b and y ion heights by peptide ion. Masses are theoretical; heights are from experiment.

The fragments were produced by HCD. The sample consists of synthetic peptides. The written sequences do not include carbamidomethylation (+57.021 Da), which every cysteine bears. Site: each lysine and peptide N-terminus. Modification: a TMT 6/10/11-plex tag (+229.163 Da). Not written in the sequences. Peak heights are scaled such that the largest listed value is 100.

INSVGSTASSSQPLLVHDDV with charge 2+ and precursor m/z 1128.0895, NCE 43
[343.254,57%] b_1
[457.297,64%] b_2
[485.199,98%] y_4
[544.329,100%] b_3
[584.267,11%] y_5
[643.398,97%] b_4
[697.352,6%] y_6
[700.419,68%] b_5
[787.451,50%] b_6
[888.499,53%] b_7
[907.488,7%] y_8
[959.536,47%] b_8
[1046.568,37%] b_9
[1133.600,16%] b_10
[1220.632,21%] b_11
[1348.691,35%] b_12

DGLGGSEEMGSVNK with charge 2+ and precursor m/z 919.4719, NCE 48
[345.197,100%] b_1
[376.276,30%] y_1
[402.219,70%] b_2
[490.319,22%] y_2
[515.303,27%] b_3
[572.324,20%] b_4
[589.387,6%] y_3
[629.346,17%] b_5
[716.378,15%] b_6
[845.420,18%] b_7
[974.463,17%] b_8
[1162.525,4%] b_10

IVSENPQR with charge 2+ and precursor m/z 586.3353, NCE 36
[175.119,88%] y_1
[343.254,51%] b_1
[400.230,14%] y_3
[442.323,20%] b_2
[514.273,51%] y_4
[658.397,55%] b_4
[730.348,17%] y_6
[772.440,100%] b_5
[829.416,55%] y_7

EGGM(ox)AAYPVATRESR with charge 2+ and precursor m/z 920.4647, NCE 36
[175.119,48%] y_1
[262.151,100%] y_2
[359.213,68%] b_1
[391.194,28%] y_3
[416.234,16%] b_2
[473.256,28%] b_3
[547.295,8%] y_4
[610.823,12%] y_11++
[620.291,12%] b_4
[648.342,8%] y_5
[691.328,8%] b_5
[719.379,8%] y_6
[741.362,20%] y_14++
[762.365,24%] b_6
[789.893,12%] b_13++
[833.409,28%] b_14++
[915.501,48%] y_8
[925.429,20%] b_7
[1078.564,20%] y_9
[1149.601,24%] y_10
[1220.638,24%] y_11

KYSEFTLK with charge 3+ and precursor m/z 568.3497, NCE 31
[294.218,23%] b_1++
[375.749,21%] b_2++
[376.276,44%] y_1
[419.265,29%] b_3++
[483.787,100%] b_4++
[489.360,40%] y_2
[557.321,50%] b_5++
[587.428,6%] b_1
[590.407,44%] y_3
[607.845,55%] b_6++
[664.387,32%] b_7++
[737.476,62%] y_4
[866.518,14%] y_5
[953.551,19%] y_6
[966.566,10%] b_4
[1113.635,6%] b_5
[1116.614,15%] y_7
[1214.682,6%] b_6
[1327.766,6%] b_7